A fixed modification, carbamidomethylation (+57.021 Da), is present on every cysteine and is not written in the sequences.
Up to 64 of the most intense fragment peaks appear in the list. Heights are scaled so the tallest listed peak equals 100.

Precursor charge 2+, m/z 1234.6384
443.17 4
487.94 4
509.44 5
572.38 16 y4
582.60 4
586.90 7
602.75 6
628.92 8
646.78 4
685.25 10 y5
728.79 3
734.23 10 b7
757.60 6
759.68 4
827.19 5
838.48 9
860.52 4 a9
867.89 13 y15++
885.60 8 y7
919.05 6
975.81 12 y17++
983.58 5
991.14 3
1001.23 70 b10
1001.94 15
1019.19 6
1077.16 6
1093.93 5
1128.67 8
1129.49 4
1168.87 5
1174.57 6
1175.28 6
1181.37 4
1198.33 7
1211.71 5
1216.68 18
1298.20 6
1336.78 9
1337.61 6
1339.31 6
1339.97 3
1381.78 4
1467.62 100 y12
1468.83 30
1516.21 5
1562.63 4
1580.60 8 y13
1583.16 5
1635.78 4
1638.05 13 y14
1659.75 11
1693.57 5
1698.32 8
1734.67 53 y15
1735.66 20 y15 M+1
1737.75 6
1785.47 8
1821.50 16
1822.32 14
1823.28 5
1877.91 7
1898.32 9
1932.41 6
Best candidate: VLAYAESPGLPELQDSIIDYFK [99%]
Calculated mass: 2467.2523 Da
Precursor error: +4.0 ppm
Matched intensity: 49%
Source protein: Aminotransferase (CLNEO_23410, A0A136WD18)
Residues: 59-80
Taxon: Anaerotignum neopropionicum
Residues whose order the peaks leave open: V1-A5, E6-S7, P11-D15, S16-I17, D19-K22

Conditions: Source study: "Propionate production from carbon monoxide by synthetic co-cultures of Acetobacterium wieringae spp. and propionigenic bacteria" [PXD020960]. The study covers Acetobacterium wieringae and Anaerotignum neopropionicum DSM 3847. Sample details: strain: Acetobacterium wieringae strain JM + Anaerotignum neopropionicum DSM 3847; material: cell pellet; treatment: carbon monoxide with 20 mM acetate; medium: basal medium with 1 mM formate, 0.1 g/L yeast extract, 20 mM acetate, CO/N2/CO2 (50:30:20) headspace; time: day 4; extract: SDS lysate, in-gel trypsin digest; fraction: gel slice 2. Protein cleavage by trypsin. Precursors were fragmented using CID; instrument: LTQ Orbitrap. Fragment tolerance: 0.5 m/z.